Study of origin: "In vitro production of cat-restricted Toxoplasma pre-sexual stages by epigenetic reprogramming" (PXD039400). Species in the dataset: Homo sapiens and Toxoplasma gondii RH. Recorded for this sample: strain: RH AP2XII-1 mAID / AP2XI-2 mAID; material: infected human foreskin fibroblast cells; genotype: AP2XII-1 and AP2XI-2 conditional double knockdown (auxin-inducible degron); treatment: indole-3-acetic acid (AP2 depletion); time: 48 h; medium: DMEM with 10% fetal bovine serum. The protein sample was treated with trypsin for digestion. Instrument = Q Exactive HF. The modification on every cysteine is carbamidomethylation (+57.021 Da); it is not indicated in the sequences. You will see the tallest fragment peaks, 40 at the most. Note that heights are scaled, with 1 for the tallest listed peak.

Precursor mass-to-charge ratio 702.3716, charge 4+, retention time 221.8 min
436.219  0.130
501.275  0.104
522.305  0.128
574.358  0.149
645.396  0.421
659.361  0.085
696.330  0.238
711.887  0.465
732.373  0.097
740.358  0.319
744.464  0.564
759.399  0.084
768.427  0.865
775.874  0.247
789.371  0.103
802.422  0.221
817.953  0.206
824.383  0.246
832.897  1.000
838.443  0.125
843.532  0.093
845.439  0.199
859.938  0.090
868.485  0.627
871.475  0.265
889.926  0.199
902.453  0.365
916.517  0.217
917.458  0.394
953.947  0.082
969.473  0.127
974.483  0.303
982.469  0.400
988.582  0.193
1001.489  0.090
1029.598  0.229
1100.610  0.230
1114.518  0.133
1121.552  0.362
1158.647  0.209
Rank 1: KVDVLTEQGDHDAAANLGEVVASLQVK
Estimated confidence: 90%
Runners-up: none
PTMs: none; Backbone bonds with an ion: 8 of 26; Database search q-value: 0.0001; From protein: Putative U1 snRNP-associated protein Usp106 (BN1205_071760, B9PLM3); Protein positions: 141-167; Measured neutral mass: 2805.457 Da
Fragment annotation:
mz,ion
574.358,y5+
645.396,y6+
744.464,y7+
843.532,y8+
1029.598,y10+
740.358,b14++
775.874,b15++
832.897,b16++
982.469,b19++
768.427,b7-NH3+
696.330,b13-NH3++
824.383,b16-NH3++